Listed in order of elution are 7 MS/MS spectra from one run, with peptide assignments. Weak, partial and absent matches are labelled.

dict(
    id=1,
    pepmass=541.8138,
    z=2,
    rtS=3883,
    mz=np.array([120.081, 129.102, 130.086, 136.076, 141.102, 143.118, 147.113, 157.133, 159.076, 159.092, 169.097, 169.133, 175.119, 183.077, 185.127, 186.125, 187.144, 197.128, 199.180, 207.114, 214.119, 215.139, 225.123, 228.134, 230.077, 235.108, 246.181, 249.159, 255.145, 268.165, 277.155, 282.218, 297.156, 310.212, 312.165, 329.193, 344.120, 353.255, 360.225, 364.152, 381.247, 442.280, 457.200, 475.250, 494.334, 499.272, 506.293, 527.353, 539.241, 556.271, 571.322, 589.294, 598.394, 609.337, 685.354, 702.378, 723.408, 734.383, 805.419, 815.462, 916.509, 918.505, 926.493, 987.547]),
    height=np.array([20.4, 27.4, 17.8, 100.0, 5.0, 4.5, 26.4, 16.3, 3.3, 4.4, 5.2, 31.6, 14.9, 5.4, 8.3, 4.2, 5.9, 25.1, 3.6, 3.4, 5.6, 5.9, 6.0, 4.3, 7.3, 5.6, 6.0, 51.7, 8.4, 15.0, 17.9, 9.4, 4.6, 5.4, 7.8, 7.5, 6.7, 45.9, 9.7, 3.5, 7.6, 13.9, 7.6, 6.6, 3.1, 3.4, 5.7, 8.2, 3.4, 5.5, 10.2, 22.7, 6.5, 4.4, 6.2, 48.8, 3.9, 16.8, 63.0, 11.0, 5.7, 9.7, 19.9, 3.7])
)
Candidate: ALT(-h2o)ILNDNVK (very likely)
Matched intensity: 36%
Bond coverage: 9 of 9
Peaks accounted for: y1-H2O = 129.10, y1-NH3 = 130.09, y1 = 147.11, a2 = 157.13, b2 = 185.13, y2 = 246.18, b3 = 268.17, int LT(-h2o)I = 310.21, int NDN = 344.12, a4 = 353.26, y3 = 360.23, b4 = 381.25, y4 = 475.25, b5 = 494.33, y9²⁺ = 506.29, y5 = 589.29, y6-NH3 = 685.35, y6 = 702.38, b7 = 723.41, y7 = 815.46, b9-H2O = 918.51

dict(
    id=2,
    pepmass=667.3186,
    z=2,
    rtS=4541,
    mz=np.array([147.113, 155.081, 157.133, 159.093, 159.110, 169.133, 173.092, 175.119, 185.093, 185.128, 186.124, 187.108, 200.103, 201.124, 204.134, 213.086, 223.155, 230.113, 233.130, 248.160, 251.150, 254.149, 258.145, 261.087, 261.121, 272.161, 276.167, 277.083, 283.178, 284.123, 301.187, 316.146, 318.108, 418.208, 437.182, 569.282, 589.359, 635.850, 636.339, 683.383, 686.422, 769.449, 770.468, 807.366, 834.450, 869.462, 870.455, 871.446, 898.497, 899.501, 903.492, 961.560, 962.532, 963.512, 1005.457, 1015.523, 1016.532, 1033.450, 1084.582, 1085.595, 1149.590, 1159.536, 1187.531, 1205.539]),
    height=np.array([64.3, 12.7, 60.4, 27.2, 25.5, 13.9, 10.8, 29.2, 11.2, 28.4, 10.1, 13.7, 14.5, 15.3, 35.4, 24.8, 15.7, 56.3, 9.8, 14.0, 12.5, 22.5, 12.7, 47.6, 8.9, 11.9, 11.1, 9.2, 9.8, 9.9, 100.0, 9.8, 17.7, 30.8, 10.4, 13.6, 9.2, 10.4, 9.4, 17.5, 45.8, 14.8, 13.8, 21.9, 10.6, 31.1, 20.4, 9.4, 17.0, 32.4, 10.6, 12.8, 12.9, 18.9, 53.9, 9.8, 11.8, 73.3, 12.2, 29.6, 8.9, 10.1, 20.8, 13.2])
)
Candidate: YN(-nh3)GFWRPEPGK (likely)
Peaks accounted for: y1 = 147.11, imm(W) = 159.09, y2-H2O = 186.12, y2-NH3 = 187.11, y2 = 204.13, b2 = 261.09, y3-H2O = 283.18, int EPG = 284.12, y3 = 301.19, b3 = 318.11, int WRPE = 569.28, y6 = 683.38, y7 = 869.46, a8 = 1005.46, y8 = 1016.53, b8 = 1033.45, a10 = 1159.54, b10 = 1187.53

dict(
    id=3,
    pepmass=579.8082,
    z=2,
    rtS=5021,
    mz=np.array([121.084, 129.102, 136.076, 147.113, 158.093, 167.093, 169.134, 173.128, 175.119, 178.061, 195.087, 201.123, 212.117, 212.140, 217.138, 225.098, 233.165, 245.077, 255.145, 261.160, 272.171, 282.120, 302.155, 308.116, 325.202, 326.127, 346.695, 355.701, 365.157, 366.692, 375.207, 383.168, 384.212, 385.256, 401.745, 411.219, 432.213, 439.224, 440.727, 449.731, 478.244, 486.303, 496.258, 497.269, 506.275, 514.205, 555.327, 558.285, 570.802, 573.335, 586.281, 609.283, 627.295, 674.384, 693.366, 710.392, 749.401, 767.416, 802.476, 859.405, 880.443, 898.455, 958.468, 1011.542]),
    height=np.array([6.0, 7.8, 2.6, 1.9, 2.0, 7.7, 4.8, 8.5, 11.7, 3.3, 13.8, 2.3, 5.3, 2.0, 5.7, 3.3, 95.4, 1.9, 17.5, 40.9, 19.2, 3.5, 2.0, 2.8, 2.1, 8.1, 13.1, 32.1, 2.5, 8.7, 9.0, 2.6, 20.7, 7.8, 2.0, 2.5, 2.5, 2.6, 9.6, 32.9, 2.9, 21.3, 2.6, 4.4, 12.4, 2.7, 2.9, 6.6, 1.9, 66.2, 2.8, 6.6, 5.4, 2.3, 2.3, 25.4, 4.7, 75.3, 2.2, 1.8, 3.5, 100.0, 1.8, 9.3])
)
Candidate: FLMGHSTLPR (near certain)
Matched intensity: 87%
Bond coverage: 9 of 9
Peptide ends: one end was not made by the enzyme
Peaks accounted for: y1-NH3 = 158.09, int GH-CO = 167.09, y1 = 175.12, int GH = 195.09, int HS = 225.10, a2 = 233.17, y2-NH3 = 255.15, b2 = 261.16, y2 = 272.17, int GHS = 282.12, int LMG = 302.16, int MGH = 326.13, y6-H2O²⁺ = 346.70, y6²⁺ = 355.70, y7-H2O²⁺ = 375.21, int GHST = 383.17, y7²⁺ = 384.21, y3 = 385.26, y8-H2O²⁺ = 440.73, y8²⁺ = 449.73, y4 = 486.30, y9-H2O²⁺ = 497.27, y9²⁺ = 506.28, y5-H2O = 555.33, a5 = 558.29, p-H2O²⁺ = 570.80, y5 = 573.34, b5 = 586.28, y6-NH3 = 693.37, y6 = 710.39, y7-H2O = 749.40, y7 = 767.42, y8-H2O = 880.44, y8 = 898.46, y9 = 1011.54

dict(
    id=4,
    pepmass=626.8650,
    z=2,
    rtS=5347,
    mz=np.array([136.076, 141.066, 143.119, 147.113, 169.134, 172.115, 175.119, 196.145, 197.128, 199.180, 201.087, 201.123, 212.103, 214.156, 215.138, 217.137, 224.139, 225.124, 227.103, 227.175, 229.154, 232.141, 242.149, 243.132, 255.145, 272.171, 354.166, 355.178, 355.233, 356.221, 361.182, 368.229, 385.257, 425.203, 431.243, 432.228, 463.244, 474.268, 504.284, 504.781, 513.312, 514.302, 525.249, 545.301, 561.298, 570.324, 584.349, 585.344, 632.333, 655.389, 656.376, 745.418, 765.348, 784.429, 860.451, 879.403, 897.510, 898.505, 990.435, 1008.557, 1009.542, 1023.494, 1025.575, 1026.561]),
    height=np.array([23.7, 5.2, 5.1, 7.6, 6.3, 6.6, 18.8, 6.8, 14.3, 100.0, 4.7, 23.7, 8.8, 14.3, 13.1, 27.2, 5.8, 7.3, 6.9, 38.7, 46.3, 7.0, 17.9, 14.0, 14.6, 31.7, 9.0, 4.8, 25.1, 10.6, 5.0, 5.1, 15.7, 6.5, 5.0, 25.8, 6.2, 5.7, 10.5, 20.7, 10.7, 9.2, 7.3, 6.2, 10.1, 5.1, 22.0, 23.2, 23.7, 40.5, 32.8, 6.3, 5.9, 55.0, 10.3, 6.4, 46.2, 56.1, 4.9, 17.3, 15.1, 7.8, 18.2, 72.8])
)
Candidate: LIQ(deam)LEAAQLPR (very likely)
Matched intensity: 50%
Bond coverage: 10 of 10
Peaks accounted for: y1 = 175.12, a2 = 199.18, int EA = 201.09, int QL-CO = 214.16, int IQ(deam)-CO = 215.14, b2 = 227.18, int QL = 242.15, int IQ(deam) = 243.13, y2-NH3 = 255.15, y2 = 272.17, b3 = 356.22, y3-NH3 = 368.23, y3 = 385.26, y9-H2O²⁺ = 504.78, y4 = 513.31, y10²⁺ = 570.32, y5 = 584.35, y6 = 655.39, y7 = 784.43, y8 = 897.51, y9 = 1026.56

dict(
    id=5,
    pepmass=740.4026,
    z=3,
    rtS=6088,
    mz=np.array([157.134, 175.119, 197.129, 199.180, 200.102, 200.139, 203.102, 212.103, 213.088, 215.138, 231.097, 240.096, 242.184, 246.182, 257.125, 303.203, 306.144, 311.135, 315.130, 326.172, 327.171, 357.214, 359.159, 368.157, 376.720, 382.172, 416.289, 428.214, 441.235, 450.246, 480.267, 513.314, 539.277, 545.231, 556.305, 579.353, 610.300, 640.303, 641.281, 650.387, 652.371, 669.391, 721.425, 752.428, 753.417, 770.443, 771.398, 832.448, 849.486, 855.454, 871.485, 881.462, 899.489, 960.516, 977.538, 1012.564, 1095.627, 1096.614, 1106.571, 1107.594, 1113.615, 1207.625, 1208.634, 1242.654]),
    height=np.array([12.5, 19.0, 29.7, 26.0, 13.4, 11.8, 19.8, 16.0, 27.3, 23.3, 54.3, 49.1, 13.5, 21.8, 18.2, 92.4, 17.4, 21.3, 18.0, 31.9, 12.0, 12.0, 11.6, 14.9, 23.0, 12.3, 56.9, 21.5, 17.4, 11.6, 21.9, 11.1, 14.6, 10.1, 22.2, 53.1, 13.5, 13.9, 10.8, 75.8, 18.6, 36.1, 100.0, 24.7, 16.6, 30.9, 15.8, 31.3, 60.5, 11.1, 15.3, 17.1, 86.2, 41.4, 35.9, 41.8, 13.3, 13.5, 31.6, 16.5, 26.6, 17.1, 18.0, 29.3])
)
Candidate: KLN(deam)AQLTELTEQQAAYIGVK (near certain)
Matched intensity: 78%
Bond coverage: 16 of 19
Peaks accounted for: int LT-H2O = 197.13, int AQ = 200.10, int TE-CO = 203.10, int TE-H2O = 213.09, int LT = 215.14, int TE = 231.10, b2 = 242.18, y2 = 246.18, int QQ = 257.13, y3 = 303.20, int AAY = 306.14, int N(deam)AQ = 315.13, b3 = 357.21, int TEQ = 359.16, b7-H2O²⁺ = 376.72, y4 = 416.29, int LN(deam)AQ = 428.21, b8-H2O²⁺ = 441.24, b8²⁺ = 450.25, b5-NH3 = 539.28, b5 = 556.31, y5 = 579.35, y6 = 650.39, b6-NH3 = 652.37, b6 = 669.39, y7 = 721.43, b7-H2O = 752.43, b7-NH3 = 753.42, b7 = 770.44, y15²⁺ = 832.45, y8 = 849.49, a8 = 871.49, b8-H2O = 881.46, b8 = 899.49, y9-NH3 = 960.52, y9 = 977.54, b9 = 1012.56, y10 = 1106.57, b10 = 1113.62, y11 = 1207.63, y11 iso1 = 1208.63, b11 = 1242.65

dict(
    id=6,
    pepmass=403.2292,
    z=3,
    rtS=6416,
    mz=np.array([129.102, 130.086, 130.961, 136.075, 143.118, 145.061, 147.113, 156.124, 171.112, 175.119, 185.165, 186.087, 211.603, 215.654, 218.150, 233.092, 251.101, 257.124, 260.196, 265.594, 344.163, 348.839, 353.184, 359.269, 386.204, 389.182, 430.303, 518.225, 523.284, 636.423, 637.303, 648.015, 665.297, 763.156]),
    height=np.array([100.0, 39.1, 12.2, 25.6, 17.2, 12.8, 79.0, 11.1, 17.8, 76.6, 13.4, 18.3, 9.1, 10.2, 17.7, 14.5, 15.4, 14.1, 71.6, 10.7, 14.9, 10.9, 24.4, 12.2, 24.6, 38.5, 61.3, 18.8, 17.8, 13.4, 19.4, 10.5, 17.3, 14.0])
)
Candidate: (cam)-YAPEFLAVLK (likely)
Peaks accounted for: y1-H2O = 129.10, y1-NH3 = 130.09, imm(Y) = 136.08, int AV-CO = 143.12, y1 = 147.11, int AV = 171.11, y4²⁺ = 215.65, y2 = 260.20, y3 = 359.27, b3 = 389.18, y4 = 430.30, b4 = 518.23, b5 = 665.30

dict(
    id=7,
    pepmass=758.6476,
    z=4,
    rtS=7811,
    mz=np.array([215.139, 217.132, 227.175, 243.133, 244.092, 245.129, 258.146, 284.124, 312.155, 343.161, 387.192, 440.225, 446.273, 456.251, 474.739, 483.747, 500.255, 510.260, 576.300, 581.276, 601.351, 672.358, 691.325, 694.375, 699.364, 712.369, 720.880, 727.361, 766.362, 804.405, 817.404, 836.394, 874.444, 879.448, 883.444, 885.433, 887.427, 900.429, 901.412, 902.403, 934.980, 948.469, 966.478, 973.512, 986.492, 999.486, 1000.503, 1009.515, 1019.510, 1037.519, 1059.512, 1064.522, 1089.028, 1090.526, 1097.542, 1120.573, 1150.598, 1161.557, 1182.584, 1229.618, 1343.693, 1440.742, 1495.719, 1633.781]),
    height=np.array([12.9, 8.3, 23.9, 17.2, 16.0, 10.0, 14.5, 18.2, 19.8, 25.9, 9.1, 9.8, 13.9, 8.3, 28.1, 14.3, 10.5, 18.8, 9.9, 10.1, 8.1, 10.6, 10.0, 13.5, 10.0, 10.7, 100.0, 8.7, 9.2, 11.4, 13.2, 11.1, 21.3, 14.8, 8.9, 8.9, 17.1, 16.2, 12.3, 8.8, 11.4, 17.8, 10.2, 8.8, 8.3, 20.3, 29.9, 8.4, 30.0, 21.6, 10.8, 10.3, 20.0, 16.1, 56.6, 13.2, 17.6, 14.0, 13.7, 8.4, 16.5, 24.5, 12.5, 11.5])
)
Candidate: IGAHAMLGGASALVQDVPPFVIAASDKNGN(-nh3)K (long shot); alternatively IGAHAMLGGASALVQDVPPFVIAASDKN(-nh3)GNK (long shot)
The peaks do not settle the modification site.
Peaks accounted for for the leading candidate: int PF-CO = 217.13, int QD = 244.09, int PF = 245.13, y3-NH3 = 284.12, int DVP = 312.16, int VQD = 343.16, b10²⁺ = 440.23, b11-H2O²⁺ = 474.74, b11²⁺ = 483.75, b12-H2O²⁺ = 510.26, b6 = 581.28, y13²⁺ = 672.36, b7 = 694.38, y14-NH3²⁺ = 712.37, y14²⁺ = 720.88, b10 = 879.45, y17-NH3²⁺ = 883.44, y9 = 887.43, b11-H2O = 948.47, b11 = 966.48, y30³⁺ = 973.51, y10 = 1000.50, b12-H2O = 1019.51, b12 = 1037.52, b13 = 1150.60, y12-NH3 = 1229.62, y13 = 1343.69, y14 = 1440.74

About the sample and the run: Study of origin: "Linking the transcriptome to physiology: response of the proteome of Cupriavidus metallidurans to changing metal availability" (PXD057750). This one is from Cupriavidus metallidurans CH34. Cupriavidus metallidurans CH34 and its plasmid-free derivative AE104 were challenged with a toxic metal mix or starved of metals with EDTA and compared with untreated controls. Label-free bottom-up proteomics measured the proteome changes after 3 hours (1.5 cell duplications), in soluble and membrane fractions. Conditions of this sample: medium: Tris-buffered mineral salt medium with sodium gluconate. Proteins were subjected to digestion with trypsin. The measurements used Orbitrap Exploris 480 as the mass spectrometer and HCD for fragmentation.